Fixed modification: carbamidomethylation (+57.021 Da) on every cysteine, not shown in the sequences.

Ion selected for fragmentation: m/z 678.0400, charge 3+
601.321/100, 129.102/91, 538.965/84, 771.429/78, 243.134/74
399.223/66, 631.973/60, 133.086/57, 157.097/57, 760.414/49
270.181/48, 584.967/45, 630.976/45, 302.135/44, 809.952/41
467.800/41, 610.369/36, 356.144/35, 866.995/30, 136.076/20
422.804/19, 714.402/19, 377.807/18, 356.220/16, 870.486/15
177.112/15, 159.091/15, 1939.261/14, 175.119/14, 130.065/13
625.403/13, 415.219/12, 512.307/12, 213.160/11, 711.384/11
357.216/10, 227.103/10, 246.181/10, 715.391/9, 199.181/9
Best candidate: (+43.01)-ILELLYSWTVGLPEEVK
Estimated confidence: 99%
Calculated mass: 2031.0928 Da; Precursor mass error: +2.6 ppm; Organism: Homo sapiens; Measured neutral mass: 2031.098 Da; Order not shown by the fragments: L5-T9, P13-E15, V16-K17
Labelled peaks: a1 = 129.102 | Imm-Y = 136.076 | b1 = 157.097 | Imm-W = 159.091 | internal-PE = 227.103 | internal-LE = 243.134 | y2 = 246.181 | b2 = 270.181 | internal-PEE = 356.144 | internal-LEL = 356.220 | y3-H2O = 357.216 | b3 = 399.223 | b4 = 512.307 | y5 = 601.321 | y6 = 714.402 | y7 = 771.429 | y8 = 870.486

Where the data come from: The sample under study is from Homo sapiens. Digested with trypsin. Frag. method: HCD.